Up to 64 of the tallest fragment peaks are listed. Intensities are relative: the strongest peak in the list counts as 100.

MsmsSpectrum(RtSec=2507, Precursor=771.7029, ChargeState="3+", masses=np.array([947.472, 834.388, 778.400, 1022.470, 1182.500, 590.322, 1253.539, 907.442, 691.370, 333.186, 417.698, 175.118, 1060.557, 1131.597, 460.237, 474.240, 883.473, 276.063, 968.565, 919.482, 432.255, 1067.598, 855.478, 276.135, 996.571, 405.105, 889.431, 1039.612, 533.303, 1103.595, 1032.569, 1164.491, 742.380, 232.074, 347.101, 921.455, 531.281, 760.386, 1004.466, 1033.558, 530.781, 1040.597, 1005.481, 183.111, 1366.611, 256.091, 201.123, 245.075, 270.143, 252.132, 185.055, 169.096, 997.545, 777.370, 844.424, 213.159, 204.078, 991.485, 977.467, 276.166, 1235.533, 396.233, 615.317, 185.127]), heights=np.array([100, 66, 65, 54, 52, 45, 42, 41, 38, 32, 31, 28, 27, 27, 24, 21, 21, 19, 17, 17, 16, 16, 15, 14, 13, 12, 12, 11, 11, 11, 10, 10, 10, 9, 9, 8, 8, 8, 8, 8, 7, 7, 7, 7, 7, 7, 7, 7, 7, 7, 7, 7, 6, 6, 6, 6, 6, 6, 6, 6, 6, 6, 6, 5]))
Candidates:
1) [Carbamidomethyl]-M[Oxidation]VRPGYGLLAC[Carbamidomethyl]DESTGTVGTR (confidence 70%)
Precursor neutral mass: 2312.087 Da
Assignments: y1 175.12, int TV-H2O 183.11, int LA 185.13, int TV 201.12, int AC[Carbamidomethyl]-CO 204.08, int AC[Carbamidomethyl] 232.07, int DE 245.08, b4-H2O 2+ 270.14, int C[Carbamidomethyl]D 276.06, a2 276.14, y2 276.17, y3 333.19, int AC[Carbamidomethyl]D 347.10, b3-CH4SO 396.23, int C[Carbamidomethyl]DE 405.11, b7 2+ 417.70, y4 432.26, b8 2+ 474.24, b9 2+ 530.78, b9 2+ iso1 531.28, y5 533.30, y6 590.32, y7 691.37, y8-H2O 760.39, b6 777.37, y8 778.40, b7 834.39, b8-CH4SO 883.47, y9-H2O 889.43, y9 907.44, a8 919.48, b8 947.47, y10-H2O 1004.47, y19 2+ 1005.48, y10 1022.47, b9 1060.56, b10-CH4SO 1067.60, a10 1103.60, b10 1131.60, y11-H2O 1164.49, y11 1182.50, y12-H2O 1235.53, y12 1253.54, y13 1366.61

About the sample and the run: This sample is of Phaeodactylum tricornutum origin. Cleaved with trypsin. MS/MS acquired on Q Exactive Plus.